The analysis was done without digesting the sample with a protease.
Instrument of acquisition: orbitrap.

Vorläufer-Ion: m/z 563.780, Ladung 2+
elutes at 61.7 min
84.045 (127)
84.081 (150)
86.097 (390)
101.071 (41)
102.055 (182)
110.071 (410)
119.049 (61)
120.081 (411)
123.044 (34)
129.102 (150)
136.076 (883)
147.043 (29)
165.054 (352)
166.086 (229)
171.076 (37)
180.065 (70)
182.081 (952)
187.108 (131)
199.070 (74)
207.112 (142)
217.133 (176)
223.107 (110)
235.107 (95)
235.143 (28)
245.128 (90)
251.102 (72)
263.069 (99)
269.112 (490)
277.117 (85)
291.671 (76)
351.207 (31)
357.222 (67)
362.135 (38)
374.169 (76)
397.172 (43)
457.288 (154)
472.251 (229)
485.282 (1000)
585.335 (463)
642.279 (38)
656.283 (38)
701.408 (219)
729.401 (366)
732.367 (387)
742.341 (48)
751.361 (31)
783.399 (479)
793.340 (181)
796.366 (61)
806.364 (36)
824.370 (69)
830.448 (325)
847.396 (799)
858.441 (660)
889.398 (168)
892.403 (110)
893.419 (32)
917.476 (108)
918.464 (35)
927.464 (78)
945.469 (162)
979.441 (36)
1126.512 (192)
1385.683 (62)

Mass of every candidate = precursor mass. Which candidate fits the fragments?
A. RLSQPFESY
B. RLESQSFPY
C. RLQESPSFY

Chosen: A (RLSQPFESY).

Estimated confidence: 99%
Marked peaks: 485.282 b(4) | 182.081 y(1) | 136.076 imm(Y) | 858.441 b(7) | 269.112 y(2) | 120.081 imm(F) | 86.097 imm(L/I) | 729.401 b(6) | 830.448 a(7) | 701.408 a(6) | 102.055 imm(E) | 217.133 int. PF-28 | 945.469 b(8) | 457.288 a(4) | 84.045 imm(E-18) | 917.476 a(8) | 245.128 int. PF | 277.117 int. FE | 927.464 b(8)-18 | 291.671 b(5)^2 | 374.169 int. PFE | 251.102 y(2)-18 | 357.222 b(3) | 101.071 imm(Q) | 642.279 y(5)
Probable co-eluting peptide: RISDIM[Oxidation]DVY (2+, m/z 564.27): 472.251 b(4) | 585.335 b(5) | 732.367 b(6) | 847.396 b(7)